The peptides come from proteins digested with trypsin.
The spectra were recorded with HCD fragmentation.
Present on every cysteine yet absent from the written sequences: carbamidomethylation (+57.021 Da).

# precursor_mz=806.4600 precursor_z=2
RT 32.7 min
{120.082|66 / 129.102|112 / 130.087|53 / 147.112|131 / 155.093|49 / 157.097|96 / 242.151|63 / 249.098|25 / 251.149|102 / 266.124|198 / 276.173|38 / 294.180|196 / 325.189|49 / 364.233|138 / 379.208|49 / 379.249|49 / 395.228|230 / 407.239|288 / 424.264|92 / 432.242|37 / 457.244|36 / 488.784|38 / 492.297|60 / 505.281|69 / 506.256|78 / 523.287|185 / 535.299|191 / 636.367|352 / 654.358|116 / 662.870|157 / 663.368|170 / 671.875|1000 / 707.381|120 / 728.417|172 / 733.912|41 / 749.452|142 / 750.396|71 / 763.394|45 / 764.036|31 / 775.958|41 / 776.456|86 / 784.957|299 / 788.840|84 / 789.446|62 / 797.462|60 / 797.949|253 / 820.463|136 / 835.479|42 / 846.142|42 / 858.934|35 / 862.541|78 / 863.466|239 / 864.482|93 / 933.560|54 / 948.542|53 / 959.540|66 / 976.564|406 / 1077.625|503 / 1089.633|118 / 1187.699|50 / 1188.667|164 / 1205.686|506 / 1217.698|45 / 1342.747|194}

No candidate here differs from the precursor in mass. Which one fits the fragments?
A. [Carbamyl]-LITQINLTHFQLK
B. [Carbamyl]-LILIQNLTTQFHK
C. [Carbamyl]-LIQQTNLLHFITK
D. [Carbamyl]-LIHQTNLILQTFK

[Carbamyl]-LIHQTNLILQTFK, listed as D.

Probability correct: 99%
Matched peaks:
  147.112 y1
  294.180 y2
  395.228 y3
  523.287 y4
  636.367 y5
  749.452 y6
  862.541 y7
  1077.625 y9
  1205.686 y10
  1342.747 y11
  671.875 y11++
  728.417 y12++
  157.097 b1
  407.239 b3
  535.299 b4
  750.396 b6
  863.466 b7
  432.242 b7++
  976.564 b8
  488.784 b8++
  1089.633 b9
  1217.698 b10
  130.087 y1-NH3
  276.173 y2-H2O
  505.281 y4-H2O
  506.256 y4-NH3
  1188.667 y10-NH3
  662.870 y11-H2O++
  663.368 y11-NH3++
  959.540 b8-NH3
  129.102 a1
  379.249 a3
  835.479 a7
  797.462 precursor-H2O++
  797.949 precursor-NH3++
  242.151 int. LQ
  251.149 int. IH
  266.124 int. HQ
  379.208 int. IHQ
  120.082 Imm-F